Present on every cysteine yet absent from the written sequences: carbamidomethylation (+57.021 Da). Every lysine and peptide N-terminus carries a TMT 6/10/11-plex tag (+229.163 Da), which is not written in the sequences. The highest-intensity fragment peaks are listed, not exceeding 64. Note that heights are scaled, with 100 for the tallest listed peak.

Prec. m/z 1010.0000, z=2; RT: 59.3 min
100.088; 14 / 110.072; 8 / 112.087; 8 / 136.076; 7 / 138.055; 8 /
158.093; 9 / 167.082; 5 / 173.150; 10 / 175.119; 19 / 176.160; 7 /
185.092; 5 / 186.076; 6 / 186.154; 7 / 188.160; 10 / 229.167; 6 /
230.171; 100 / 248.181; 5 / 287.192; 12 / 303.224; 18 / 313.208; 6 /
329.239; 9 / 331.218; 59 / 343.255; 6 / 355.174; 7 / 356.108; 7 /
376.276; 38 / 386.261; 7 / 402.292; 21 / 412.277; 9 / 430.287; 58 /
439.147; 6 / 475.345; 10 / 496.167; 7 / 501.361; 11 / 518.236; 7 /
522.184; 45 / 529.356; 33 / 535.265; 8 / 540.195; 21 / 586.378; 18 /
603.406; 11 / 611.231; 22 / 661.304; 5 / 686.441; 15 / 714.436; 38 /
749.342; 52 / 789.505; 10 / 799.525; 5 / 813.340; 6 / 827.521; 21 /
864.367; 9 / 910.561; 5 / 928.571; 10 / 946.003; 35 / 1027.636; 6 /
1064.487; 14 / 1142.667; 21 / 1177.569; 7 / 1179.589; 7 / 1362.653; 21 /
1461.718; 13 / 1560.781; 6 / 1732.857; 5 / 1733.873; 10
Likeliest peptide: TVVGQITVDM[Oxidation]M[Oxidation]YGGMR [0.50]; alternatively TVVGQITVDMM[Oxidation]YGGM[Oxidation]R [0.25]; alternatively TVVGQITVDM[Oxidation]MYGGM[Oxidation]R [0.20]
The fragments leave the site open.
Observed mass: 2017.985 Da
Ions assigned (first sequence): 112.09 R-17 immonium, 136.08 Y immonium, 158.09 y1-17, 175.12 y1, 230.17 tag ion, 303.22 a1, 331.22 b1, 402.29 a2, 412.28 b2-18, 430.29 b2, 501.36 a3, 529.36 b3, 586.38 b4, 686.44 a5, 714.44 b5, 799.53 a6, 813.34 y7-64, 827.52 b6, 910.56 b7-18, 928.57 b7, 1027.64 b8, 1142.67 b9

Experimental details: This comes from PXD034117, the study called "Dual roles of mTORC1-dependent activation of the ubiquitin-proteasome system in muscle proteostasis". This sample is of Mus musculus origin. The sample: material: skeletal muscle. Proteins were cut into peptides with trypsin. The data come from Q Exactive HF.